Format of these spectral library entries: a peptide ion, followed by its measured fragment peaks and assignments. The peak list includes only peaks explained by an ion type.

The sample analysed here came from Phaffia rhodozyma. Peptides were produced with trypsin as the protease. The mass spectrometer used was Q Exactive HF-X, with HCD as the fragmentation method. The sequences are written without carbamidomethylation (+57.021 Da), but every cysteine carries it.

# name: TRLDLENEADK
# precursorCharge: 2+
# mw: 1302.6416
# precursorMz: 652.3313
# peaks
#1 129.102/90 [y1-H2O]
#2 130.086/54 [y1-NH3]
#3 147.113/100 [y1]
#4 241.129/17 [b2-NH3]
#5 262.139/99 [y2]
#6 333.176/31 [y3]
#7 486.271/46 [b4]
#8 576.260/19 [y5]
#9 599.350/17 [b5]
#10 643.320/28 [prec-H2O^2]
#11 643.812/30 [prec-NH3^2]
#12 728.395/46 [b6]
#13 818.386/27 [y7]
#14 842.434/37 [b7]
#15 943.479/20 [a8]
#16 971.479/76 [b8]
#17 1014.522/22 [a9]
#18 1042.516/34 [b9]
#19 1046.500/19 [y9]
#20 1157.541/96 [b10]
How sure: secure, 99%

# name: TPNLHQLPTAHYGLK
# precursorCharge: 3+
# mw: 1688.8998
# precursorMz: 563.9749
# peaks
#1 110.071/39 [H immonium]
#2 129.102/23 [y1-H2O]
#3 130.086/16 [y1-NH3]
#4 136.076/37 [Y immonium]
#5 147.113/25 [y1]
#6 171.113/30 [a2]
#7 181.097/6 [b2-H2O]
#8 199.108/20 [b2]
#9 200.139/6 [int. NL-CO]
#10 212.103/19 [int. PN]
#11 228.134/8 [int. NL]
#12 251.150/6 [int. LH]
#13 260.197/5 [y2]
#14 266.125/14 [int. HQ]
#15 295.140/5 [b3-H2O]
#16 301.128/6 [int. HY]
#17 309.173/8 [y5^2]
#18 313.150/5 [b3]
#19 317.218/9 [y3]
#20 325.186/7 [int. PNL]
#21 337.174/8 [b6-H2O^2]
#22 344.692/5 [y6^2]
#23 346.179/62 [b6^2]
#24 365.192/6 [int. NLH]
#25 379.208/14 [int. LHQ]
#26 393.716/5 [b7-H2O^2]
#27 398.239/5 [a4]
#28 402.721/6 [b7^2]
#29 407.202/9 [int. PTAH]
#30 426.233/6 [b4]
#31 434.737/5 [y8-H2O^2]
#32 443.742/45 [y8^2]
#33 462.246/7 [int. PNLH]
#34 480.281/20 [y4]
#35 493.251/9 [int. NLHQ]
#36 530.291/12 [y14^3]
#37 545.280/12 [b5-H2O]
#38 570.266/8 [int. PTAHY]
#39 590.303/17 [int. PNLHQ]
#40 617.341/18 [y5]
#41 627.286/7 [int. PTAHYG]
#42 632.842/18 [y11^2]
#43 673.344/10 [b6-H2O]
#44 688.377/23 [y6]
#45 691.353/29 [b6]
#46 703.386/8 [int. PNLHQL]
#47 715.858/5 [b13^2]
#48 716.361/5 [b13^2 13C]
#49 746.405/7 [y13^2]
#50 786.417/7 [b7-H2O]
#51 789.425/23 [y7]
#52 794.932/10 [y14^2]
#53 804.438/12 [b7]
#54 868.468/14 [y8-H2O]
#55 886.478/100 [y8]
#56 999.558/9 [y9]
#57 1110.597/5 [y10-NH3]
How sure: secure, 99%